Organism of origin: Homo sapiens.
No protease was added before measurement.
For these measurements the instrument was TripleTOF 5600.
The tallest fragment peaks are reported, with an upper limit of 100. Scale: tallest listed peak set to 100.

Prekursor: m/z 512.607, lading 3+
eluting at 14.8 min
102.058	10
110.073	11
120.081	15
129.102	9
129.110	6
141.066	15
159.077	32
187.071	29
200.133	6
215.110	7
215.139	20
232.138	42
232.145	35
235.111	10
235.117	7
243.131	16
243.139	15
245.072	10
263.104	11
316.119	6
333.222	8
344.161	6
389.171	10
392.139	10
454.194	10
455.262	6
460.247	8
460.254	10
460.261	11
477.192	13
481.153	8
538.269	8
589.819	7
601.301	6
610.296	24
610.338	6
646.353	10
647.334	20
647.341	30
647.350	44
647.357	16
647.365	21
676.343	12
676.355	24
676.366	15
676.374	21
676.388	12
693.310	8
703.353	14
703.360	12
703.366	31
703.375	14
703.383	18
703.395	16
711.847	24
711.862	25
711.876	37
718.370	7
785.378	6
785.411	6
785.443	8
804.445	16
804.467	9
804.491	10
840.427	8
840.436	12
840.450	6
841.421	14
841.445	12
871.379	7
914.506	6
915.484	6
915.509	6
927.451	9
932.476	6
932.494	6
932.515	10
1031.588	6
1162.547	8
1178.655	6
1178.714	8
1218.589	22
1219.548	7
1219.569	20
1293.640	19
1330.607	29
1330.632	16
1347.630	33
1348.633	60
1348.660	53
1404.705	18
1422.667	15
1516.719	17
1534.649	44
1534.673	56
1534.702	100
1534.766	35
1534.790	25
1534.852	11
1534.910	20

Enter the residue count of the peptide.
It contains 14 residues.

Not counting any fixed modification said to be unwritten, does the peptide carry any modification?
Nope.

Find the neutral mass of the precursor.
1534.799 Da = 3 × (m/z − 1.00728).

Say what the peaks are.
{"333.22": "y3+", "676.37": "y7+", "804.47": "y8+", "932.52": "y9+", "1031.59": "y10+", "1178.66": "y11+", "589.82": "y11++", "1293.64": "y12+", "647.34": "y12++", "1422.67": "y13+", "711.86": "y13++", "243.13": "b2+", "538.27": "b10++", "129.10": "y1-H2O+", "914.51": "y9-H2O+", "915.48": "y9-NH3+", "1404.71": "y13-H2O+", "703.35": "y13-NH3++", "215.14": "a2+", "120.08": "immonium F", "915.51": "y9-H2O+ isotope"}

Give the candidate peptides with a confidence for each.
IEDFVQKGSAQSVK
Match confidence: firm